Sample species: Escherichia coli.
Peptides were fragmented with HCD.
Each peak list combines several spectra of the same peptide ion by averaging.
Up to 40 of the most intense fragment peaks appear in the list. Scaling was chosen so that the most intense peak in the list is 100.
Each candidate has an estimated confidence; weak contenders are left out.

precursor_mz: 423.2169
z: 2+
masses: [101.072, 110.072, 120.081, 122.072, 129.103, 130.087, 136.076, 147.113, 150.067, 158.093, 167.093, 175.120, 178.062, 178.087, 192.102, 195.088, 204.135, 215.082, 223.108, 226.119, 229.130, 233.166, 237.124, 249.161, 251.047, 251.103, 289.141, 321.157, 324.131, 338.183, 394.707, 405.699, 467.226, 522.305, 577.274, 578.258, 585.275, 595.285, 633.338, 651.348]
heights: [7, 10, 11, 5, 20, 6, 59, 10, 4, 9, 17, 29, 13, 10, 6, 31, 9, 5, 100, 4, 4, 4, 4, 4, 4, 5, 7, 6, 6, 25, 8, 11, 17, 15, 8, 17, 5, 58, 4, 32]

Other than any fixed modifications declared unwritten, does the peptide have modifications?
No, none to report.

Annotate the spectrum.
y1	175.12
y4	522.31
y5	651.35
y6 2+	394.71
b2	195.09
b3	324.13
y1-NH3	158.09
y2-NH3	229.13
y5-H2O	633.34
a2	167.09
H immonium	110.07
Y immonium	136.08

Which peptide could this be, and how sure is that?
#1 GHEYLAR (near certain)

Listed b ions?
b2 and b3.